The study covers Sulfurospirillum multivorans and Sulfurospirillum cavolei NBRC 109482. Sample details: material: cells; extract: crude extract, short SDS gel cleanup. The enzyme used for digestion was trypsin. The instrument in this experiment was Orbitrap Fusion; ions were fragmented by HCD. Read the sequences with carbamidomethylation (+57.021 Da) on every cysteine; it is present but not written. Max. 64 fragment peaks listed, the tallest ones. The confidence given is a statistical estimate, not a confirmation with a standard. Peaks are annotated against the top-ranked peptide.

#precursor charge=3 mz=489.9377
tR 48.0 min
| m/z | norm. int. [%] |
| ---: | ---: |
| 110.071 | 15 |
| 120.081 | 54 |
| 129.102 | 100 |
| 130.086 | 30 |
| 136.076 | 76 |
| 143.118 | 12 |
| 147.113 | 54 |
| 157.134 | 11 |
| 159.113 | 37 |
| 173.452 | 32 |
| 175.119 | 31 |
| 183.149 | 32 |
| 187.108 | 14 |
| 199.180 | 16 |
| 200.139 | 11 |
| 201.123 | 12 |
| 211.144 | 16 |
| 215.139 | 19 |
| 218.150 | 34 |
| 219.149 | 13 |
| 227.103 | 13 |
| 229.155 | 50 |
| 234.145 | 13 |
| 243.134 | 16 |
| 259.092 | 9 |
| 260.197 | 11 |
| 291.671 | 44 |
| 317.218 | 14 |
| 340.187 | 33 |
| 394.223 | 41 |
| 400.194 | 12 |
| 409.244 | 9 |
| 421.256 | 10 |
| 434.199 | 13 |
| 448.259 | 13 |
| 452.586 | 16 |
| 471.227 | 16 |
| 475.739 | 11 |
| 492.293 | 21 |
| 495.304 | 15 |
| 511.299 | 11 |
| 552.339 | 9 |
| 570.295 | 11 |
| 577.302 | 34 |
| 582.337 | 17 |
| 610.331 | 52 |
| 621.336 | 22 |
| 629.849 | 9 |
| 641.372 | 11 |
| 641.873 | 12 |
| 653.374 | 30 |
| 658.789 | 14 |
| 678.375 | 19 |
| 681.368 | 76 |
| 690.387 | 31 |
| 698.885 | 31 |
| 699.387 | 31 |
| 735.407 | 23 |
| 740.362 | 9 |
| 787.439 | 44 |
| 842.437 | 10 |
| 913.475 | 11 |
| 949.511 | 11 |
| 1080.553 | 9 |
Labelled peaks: 147.11: y1, 218.15: y2, 317.22: y3, 159.11: y3^2+, 448.26: y4, 577.30: y5, 690.39: y6, 787.44: y7, 394.22: y7^2+, 641.37: y12^2+, 698.89: y13^2+, 400.19: b4, 610.33: b6, 681.37: b7, 129.10: y1-H2O, 130.09: y1-NH3, 200.14: y2-H2O, 201.12: y2-NH3, 582.34: a6, 653.37: a7, 340.19: int. PLE, 471.23: int. PLEM, 570.30: int. PLEMV, 641.87: y12^2+ 13C, 699.39: y13^2+ 13C
Sequence: AN(deam)GRPIAPLEMVAK (very strong, 99%)
Elemental formula: C64H110N18O19S | Monoisotopic mass: 1466.7915 Da | Mass error: -0.2 ppm | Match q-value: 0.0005 | Neutral mass: 1466.791 Da